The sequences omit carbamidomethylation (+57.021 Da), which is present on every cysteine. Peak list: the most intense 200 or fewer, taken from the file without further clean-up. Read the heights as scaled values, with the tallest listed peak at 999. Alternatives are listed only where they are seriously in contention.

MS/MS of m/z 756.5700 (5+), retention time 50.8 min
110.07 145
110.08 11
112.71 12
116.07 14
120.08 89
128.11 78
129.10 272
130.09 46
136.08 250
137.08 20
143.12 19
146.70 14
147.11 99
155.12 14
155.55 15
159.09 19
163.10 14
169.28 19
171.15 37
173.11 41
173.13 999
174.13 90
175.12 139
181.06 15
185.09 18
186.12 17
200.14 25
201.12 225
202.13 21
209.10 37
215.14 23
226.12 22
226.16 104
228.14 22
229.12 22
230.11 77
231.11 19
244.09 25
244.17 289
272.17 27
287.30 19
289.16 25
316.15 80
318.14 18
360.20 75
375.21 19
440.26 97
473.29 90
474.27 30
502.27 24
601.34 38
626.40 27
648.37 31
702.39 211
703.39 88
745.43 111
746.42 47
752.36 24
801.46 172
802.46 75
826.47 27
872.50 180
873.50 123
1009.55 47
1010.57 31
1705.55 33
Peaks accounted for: 175.12 y1+; 289.16 y2+; 360.20 y3+; 473.29 y4+; 601.34 y5+; 702.39 y6+; 801.46 y7+; 872.50 y8+; 1009.55 y9+; 128.11 a1+; 110.07 H immonium; 136.08 Y immonium; 137.08 Y immonium isotope; 703.39 y6+ isotope; 802.46 y7+ isotope; 873.50 y8+ isotope
Assignment: [Acetyl]-LCVLAQTVKDSRTVYGGGCSEMLMAHAVTQLANR (confidence 90%)
Modifications: acetylation on the N-terminus
Chemical formula: C158H264N48O51S4
Precursor mass error: -7.6 ppm
Share of listed intensity explained: 34%
Bond coverage: 9 of 33
Protein match: T-complex protein 1 subunit beta (CCT2, P78371)
Taxon: Homo sapiens
Neutral mass: 3777.814 Da

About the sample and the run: Sample species: Homo sapiens. These are HCD spectra.